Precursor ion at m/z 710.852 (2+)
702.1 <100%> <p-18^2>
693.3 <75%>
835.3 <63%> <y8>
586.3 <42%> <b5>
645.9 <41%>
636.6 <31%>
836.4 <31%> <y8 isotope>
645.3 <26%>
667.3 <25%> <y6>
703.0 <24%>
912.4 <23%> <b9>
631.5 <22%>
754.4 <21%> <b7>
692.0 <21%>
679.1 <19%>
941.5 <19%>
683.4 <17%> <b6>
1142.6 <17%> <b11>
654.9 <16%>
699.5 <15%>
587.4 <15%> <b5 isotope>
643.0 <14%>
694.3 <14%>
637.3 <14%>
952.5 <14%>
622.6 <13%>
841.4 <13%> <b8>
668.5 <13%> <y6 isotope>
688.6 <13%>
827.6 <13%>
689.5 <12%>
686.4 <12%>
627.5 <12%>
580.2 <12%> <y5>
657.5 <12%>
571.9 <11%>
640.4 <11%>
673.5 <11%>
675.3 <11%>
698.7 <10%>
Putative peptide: ITKNEPASADDFL, 0.99
Modifications: none; Theoretical neutral mass: 1419.6882 Da; Bond coverage: 6 of 12; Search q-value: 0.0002; Residues the ladder does not order: I1-E5, F12-L13

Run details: Spectra were recorded on Orbitrap Fusion ETD using CID fragmentation. The fragment scans are low resolution (about ±0.5 m/z). Material: synthetic peptides.